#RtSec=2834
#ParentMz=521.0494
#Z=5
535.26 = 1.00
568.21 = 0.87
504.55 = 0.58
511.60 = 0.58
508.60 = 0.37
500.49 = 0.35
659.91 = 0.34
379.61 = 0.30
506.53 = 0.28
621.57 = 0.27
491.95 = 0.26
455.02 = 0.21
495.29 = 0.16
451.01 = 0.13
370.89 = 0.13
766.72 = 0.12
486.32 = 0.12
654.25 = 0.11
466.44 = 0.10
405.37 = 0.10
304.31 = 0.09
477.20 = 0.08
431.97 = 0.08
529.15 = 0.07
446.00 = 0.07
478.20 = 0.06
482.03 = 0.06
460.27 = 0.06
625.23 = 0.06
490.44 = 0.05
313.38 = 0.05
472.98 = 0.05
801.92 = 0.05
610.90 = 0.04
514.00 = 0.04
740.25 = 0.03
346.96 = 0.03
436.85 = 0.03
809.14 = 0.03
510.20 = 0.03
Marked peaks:
mz,ion
610.90,y9^2
766.72,y12^2
511.60,y12^3
801.92,y13^2
535.26,y13^3
568.21,y14^3
621.57,y15^3
659.91,y16^3
625.23,b3
740.25,b4
370.89,b4^2
460.27,b2-H2O
ID: [TMT6plex]-FTM[Oxidation]DC[Carbamidomethyl]VAPTIHVYEHHENR
Probability correct: 0.99
Chemical formula: C110[13C]4H170N31[15N]O34S2; Precursor mass error: +0.1 ppm

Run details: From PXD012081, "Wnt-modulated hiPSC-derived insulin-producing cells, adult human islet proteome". The origin of the sample is Homo sapiens. Conditions of this sample: run type: fraction series; material: hiPSC-derived pancreatic endocrine cells and adult pancreatic islets (mixed in TMT pool); extract: basic pH reversed-phase peptide fraction. Proteolytic enzyme: trypsin. Instrument = Orbitrap Fusion; fragmentation = CID. Fragment masses are of low resolution, good to about 0.5 m/z.